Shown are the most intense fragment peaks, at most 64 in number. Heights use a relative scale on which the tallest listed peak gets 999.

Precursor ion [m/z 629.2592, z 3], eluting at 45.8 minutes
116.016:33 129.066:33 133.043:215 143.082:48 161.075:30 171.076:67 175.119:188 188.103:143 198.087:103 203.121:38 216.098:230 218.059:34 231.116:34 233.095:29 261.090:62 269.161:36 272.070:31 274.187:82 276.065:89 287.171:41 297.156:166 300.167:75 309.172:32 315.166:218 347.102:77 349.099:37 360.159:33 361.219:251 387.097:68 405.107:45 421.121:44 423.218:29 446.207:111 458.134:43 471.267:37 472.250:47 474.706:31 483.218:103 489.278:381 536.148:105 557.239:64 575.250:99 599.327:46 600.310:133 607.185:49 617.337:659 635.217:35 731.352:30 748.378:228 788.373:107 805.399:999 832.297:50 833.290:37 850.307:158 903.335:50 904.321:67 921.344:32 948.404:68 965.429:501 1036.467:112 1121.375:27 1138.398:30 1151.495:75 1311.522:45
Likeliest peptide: NTVMEC(+57.02)DAC(+57.02)GMQQSVR (0.99)
Formula: C71H120N24O28S4
Theoretical neutral mass: 1884.7587 Da
Precursor error: -1.5 ppm
Share of listed intensity explained: 93%
Backbone bonds with an ion: 14 of 15
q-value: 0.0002
Precursor neutral mass: 1884.756 Da
Residues whose order the peaks leave open: N1-T2
Peak assignments: 175.119 is y1, 274.187 is y2, 361.219 is y3, 489.278 is y4, 617.337 is y5, 309.172 is y5²⁺, 748.378 is y6, 805.399 is y7, 965.429 is y8, 483.218 is y8²⁺, 1036.467 is y9, 1151.495 is y10, 1311.522 is y11, 216.098 is b2, 315.166 is b3, 446.207 is b4, 575.250 is b5, 850.307 is b7, 921.344 is b8, 1138.398 is b10, 471.267 is y4-H2O, 472.250 is y4-NH3, 599.327 is y5-H2O, 600.310 is y5-NH3, 300.167 is y5-H2O²⁺, 731.352 is y6-NH3, 788.373 is y7-NH3, 948.404 is y8-NH3, 474.706 is y8-NH3²⁺, 198.087 is b2-H2O, 297.156 is b3-H2O, 557.239 is b5-H2O, 832.297 is b7-H2O, 903.335 is b8-H2O, 904.321 is b8-NH3, 1121.375 is b10-NH3, 188.103 is a2, 287.171 is a3, 203.121 is internal VM-CO, 218.059 is internal C(+57.02)G, 231.116 is internal VM, 233.095 is internal ME-CO, 261.090 is internal ME, 276.065 is internal C(+57.02)D, 347.102 is internal C(+57.02)DA, 349.099 is internal C(+57.02)GM, 360.159 is internal VME, 387.097 is internal EC(+57.02)D-H2O, 405.107 is internal EC(+57.02)D, 421.121 is internal MEC(+57.02), 536.148 is internal MEC(+57.02)D, 133.043 is Imm-C(cam)

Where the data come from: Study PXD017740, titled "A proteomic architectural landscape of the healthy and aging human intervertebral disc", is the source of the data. organism=Homo sapiens. Experimental condition: material: intervertebral disc; extract: 4M guanidine hydrochloride extract, tryptic peptides; fraction: high pH reversed-phase fraction 2. Protease: trypsin. MS instrument: Orbitrap Fusion Lumos | fragmentation: HCD.